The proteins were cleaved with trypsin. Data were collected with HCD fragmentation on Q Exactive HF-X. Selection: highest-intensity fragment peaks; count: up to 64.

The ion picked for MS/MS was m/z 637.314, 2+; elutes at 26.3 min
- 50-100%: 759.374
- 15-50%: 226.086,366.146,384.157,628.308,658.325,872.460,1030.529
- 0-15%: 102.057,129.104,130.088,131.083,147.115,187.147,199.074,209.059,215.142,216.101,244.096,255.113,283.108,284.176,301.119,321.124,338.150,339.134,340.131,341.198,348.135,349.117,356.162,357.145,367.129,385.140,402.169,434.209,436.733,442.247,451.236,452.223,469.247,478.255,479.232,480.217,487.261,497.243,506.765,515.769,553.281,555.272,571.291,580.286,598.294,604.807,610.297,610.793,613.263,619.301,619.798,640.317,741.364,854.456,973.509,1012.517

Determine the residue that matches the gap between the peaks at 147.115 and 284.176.
The distance between the peaks is 137.061, which fits the residue mass of histidine (H), 137.059.

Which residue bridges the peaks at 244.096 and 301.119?
Observed 57.023, residue mass 57.021, matched to glycine (G).

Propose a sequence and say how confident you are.
ENGTITSETGHK [secure]

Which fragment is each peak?
y1 147.115, y2 284.176, y3 341.198, y4 442.247, y5 571.291, y6 658.325, y7 759.374, y8 872.460, y8++ 436.733, y9 973.509, y9++ 487.261, y10 1030.529, y10++ 515.769, b2 244.096, b3 301.119, b4 402.169, y1-H2O 129.104, y1-NH3 130.088, y5-H2O 553.281, y6-H2O 640.317, y7-H2O 741.364, y8-H2O 854.456, y9-H2O++ 478.255, y10-H2O 1012.517, y10-H2O++ 506.765, b2-H2O 226.086, b3-H2O 283.108, b4-H2O 384.157, b4-NH3 385.140, b5-H2O 497.243, b6-H2O 598.294, a1 102.057, a2 216.101, precursor-H2O++ 628.308, internal-TI-CO 187.147, internal-TI 215.142

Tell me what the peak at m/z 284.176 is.
The ion observed at m/z 284.176 is y2. It represents the last 2 residues (HK), charge 1+.

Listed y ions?
y1, y2, y3, y4, y5, y6, y7, y8, y9 and y10.